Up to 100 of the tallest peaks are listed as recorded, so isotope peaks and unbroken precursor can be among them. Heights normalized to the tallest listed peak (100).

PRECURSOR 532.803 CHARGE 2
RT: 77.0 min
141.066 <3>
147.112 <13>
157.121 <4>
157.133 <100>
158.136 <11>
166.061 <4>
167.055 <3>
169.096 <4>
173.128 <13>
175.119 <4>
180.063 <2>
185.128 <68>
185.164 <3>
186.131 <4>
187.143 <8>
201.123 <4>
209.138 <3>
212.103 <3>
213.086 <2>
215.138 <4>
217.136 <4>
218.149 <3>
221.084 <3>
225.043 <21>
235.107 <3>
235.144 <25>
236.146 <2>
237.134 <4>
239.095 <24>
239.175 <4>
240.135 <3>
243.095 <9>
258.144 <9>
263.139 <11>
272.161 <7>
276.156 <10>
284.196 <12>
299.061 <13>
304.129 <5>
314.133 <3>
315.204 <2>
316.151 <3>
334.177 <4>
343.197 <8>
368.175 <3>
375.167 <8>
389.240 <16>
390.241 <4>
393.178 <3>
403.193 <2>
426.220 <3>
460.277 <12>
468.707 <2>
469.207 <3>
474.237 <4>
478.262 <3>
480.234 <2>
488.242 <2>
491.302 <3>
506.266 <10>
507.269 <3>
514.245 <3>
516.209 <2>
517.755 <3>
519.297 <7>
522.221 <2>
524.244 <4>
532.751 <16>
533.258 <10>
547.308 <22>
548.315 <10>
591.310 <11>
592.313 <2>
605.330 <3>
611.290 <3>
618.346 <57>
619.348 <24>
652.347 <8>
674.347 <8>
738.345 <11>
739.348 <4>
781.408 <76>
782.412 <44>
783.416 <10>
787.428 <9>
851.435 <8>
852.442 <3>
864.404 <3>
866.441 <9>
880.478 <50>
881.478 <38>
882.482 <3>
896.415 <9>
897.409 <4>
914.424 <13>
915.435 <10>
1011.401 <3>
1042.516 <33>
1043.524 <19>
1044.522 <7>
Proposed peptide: AIVYASALEK
Match probability: 99%
Modified residues: none
Formula: C49H81N11O15
Calculated mass: 1063.5914 Da
Intensity explained: 60%
Bond coverage: 8 of 9
Residues the ladder does not order: A1-I2
Peak labels: 147.112 (y1); 157.133 (a2); 158.136 (a2 iso1); 185.128 (b2); 186.131 (b2 iso1); 235.107 (internal-YA); 235.144 (internal-VY-CO); 236.146 (internal-VY-CO iso1); 258.144 (y2-H2O); 263.139 (internal-VY); 272.161 (internal-SAL); 276.156 (y2); 284.196 (b3); 334.177 (internal-VYA); 343.197 (internal-ASAL); 389.240 (y3); 390.241 (y3 iso1); 393.178 (internal-YASA); 460.277 (y4); 547.308 (y5); 548.315 (y5 iso1); 605.330 (b6); 618.346 (y6); 619.348 (y6 iso1); 781.408 (y7); 782.412 (y7 iso1); 783.416 (y7 iso2); 880.478 (y8); 881.478 (y8 iso1); 882.482 (y8 iso2)

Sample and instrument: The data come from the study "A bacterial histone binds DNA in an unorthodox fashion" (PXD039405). Sample conditions: organism: Bdellovibrio bacteriovorus; material: cells; extract: whole cell extract; method: Q Exactive, HCD, 120 min gradient. Proteins were digested with trypsin. Fragmentation used: HCD.